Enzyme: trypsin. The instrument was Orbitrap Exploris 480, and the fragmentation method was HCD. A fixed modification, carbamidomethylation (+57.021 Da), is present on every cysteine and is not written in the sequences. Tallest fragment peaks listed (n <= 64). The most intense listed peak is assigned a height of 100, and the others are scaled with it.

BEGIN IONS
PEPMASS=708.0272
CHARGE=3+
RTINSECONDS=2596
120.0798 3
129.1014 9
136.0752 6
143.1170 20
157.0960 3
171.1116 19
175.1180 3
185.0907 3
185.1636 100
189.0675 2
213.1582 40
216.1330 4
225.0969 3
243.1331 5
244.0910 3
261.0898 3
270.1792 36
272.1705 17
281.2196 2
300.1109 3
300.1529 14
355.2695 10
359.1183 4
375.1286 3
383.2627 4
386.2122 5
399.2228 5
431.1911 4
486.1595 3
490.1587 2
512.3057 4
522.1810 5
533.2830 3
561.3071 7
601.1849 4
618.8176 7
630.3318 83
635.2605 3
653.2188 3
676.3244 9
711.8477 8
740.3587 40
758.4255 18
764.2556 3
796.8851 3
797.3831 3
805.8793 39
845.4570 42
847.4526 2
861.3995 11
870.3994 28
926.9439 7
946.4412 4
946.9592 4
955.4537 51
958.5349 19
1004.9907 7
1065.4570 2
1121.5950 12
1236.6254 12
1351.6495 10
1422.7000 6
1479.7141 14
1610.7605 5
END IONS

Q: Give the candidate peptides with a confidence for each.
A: IVGLEMGADDYLSKPFNPR
Chance of being right: 99%

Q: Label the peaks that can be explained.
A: immonium F 120.0798, internal VG-CO 129.1014, immonium Y 136.0752, internal GL-CO 143.1170, internal VG 157.0960, internal GL 171.1116, y(1) 175.1180, a(2) 185.1636, internal MG 189.0675, b(2) 213.1582, internal SK 216.1330, internal LE 243.1331, internal GAD 244.0910, internal EM 261.0898, b(3) 270.1792, y(2) 272.1705, internal GLE 300.1529, a(4) 355.2695, internal GADD 359.1183, internal MGAD 375.1286, b(4) 383.2627, y(3) 386.2122, internal VGLE 399.2228, internal GLEM 431.1911, b(5) 512.3057, y(4) 533.2830, y(9)++ 561.3071, y(10)++ 618.8176, y(5) 630.3318, y(11)++ 676.3244, y(12)++ 711.8477, y(13)++ 740.3587, y(6) 758.4255, y(14)++ 805.8793, y(7) 845.4570, y(15)-H2O++ 861.3995, y(15)++ 870.3994, y(16)++ 926.9439, y(17)-H2O++ 946.4412, y(17)++ 955.4537, y(8) 958.5349, y(18)++ 1004.9907, y(9) 1121.5950, y(10) 1236.6254, y(11) 1351.6495, y(12) 1422.7000, y(13) 1479.7141, y(14) 1610.7605

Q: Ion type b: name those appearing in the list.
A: b2, b3, b4 and b5.

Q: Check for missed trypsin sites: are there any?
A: Count: 0.

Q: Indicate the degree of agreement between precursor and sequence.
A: The calculated value is m/z 708.0261, and the resulting error is +1.6 ppm.